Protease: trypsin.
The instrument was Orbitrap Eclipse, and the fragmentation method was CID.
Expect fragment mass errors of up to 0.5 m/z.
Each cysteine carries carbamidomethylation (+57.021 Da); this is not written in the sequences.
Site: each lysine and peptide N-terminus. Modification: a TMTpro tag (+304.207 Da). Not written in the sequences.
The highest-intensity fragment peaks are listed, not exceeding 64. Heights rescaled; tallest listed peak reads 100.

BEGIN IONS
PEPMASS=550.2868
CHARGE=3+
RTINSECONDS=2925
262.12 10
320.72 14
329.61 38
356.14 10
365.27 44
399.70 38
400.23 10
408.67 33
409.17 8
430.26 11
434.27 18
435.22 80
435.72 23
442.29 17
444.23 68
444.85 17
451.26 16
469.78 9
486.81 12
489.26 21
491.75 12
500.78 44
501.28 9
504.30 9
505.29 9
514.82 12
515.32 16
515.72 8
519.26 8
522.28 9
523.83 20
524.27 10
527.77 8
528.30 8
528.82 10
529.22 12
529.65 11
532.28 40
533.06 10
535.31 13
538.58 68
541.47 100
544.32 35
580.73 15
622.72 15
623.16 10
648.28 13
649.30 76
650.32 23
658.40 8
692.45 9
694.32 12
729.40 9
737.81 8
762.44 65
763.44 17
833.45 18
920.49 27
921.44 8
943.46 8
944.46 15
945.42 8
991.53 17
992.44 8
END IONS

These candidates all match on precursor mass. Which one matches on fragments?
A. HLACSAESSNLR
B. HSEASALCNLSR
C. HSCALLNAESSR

Answer: B (HSEASALCNLSR). b and y ions matched to peaks: 5 for A, 19 for B and 6 for C.

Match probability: 99%
Fragment annotation: b6-H2O 2+ (435.22); y5 (649.30); b6 2+ (444.23); y6 (762.44); b4 2+ (365.27); b7 2+ (500.78); b3 2+ (329.61); p-H2O 3+ (544.32); y8 (920.49); y5 isotope (650.32); y4 (489.26); y7 (833.45); y6 isotope (763.44); y9 (991.53); b1 (442.29); b8 2+ (580.73); b10 2+ (694.32); b7-H2O 2+ (491.75); b2 (529.22); y2 (262.12); b4 (729.40); b11 2+ (737.81); y9 isotope (992.44); y8 isotope (921.44); b3 (658.40)